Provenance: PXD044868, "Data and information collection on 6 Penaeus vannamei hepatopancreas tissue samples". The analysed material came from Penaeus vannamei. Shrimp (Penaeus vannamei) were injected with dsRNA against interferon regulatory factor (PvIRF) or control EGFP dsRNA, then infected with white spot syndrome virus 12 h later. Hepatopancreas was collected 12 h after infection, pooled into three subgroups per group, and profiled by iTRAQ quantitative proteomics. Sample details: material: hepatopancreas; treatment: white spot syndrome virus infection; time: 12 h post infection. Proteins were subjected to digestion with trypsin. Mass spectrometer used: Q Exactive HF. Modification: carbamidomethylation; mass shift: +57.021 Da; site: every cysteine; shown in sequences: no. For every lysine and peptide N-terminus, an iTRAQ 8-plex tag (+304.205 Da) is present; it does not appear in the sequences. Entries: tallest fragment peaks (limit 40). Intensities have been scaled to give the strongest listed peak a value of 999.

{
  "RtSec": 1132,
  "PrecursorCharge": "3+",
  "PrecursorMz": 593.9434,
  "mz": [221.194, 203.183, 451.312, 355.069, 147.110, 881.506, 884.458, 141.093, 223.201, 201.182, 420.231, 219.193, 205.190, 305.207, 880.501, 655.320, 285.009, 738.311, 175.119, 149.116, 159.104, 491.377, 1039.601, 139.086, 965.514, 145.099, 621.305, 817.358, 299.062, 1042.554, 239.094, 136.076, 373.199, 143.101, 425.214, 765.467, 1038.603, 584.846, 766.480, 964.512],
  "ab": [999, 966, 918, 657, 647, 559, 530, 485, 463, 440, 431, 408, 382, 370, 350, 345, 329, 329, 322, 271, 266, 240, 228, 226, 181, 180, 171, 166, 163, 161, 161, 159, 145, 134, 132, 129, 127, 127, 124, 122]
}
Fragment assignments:
175.119 → y1
655.320 → y5
136.076 → imm. Y
Ranking:
- SCEQCRPGYYR (0.50)
Observed mass: 1778.808 Da